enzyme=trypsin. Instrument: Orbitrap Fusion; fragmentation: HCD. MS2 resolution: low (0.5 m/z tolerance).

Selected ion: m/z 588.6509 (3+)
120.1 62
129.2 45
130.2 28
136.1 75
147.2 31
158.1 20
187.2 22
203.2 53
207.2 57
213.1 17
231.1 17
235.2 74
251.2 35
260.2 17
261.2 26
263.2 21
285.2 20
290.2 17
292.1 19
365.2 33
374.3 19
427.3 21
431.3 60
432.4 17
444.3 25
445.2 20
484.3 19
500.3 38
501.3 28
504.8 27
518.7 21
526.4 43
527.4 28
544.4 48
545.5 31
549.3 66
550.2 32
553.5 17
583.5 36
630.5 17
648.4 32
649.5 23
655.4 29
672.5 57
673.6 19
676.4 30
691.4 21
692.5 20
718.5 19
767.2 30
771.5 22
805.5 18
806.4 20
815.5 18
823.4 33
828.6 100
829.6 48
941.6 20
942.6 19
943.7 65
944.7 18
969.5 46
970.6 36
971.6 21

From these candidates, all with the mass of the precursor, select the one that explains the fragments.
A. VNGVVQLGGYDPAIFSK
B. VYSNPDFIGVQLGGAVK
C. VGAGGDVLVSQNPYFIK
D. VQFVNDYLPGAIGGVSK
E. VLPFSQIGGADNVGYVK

B: VYSNPDFIGVQLGGAVK. Matched b and y ions: 4 for A, 12 for B, 4 for C, 1 for D and 5 for E.

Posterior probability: 99%
Peak identities:
| m/z | ion |
|---|---|
| 120.1 | imm(F) |
| 129.2 | y1-H2O+ |
| 136.1 | imm(Y) |
| 147.2 | y1+ |
| 235.2 | a2+ |
| 263.2 | b2+ |
| 374.3 | y4+ |
| 431.3 | y5+ |
| 432.4 | y5+ isotope |
| 526.4 | y6-H2O+ |
| 544.4 | y6+ |
| 655.4 | y7-NH3+ |
| 672.5 | y7+ |
| 673.6 | y7+ isotope |
| 676.4 | b6+ |
| 771.5 | y8+ |
| 805.5 | b7-H2O+ |
| 806.4 | b7-NH3+ |
| 823.4 | b7+ |
| 828.6 | y9+ |
| 829.6 | y9+ isotope |
| 941.6 | y10+ |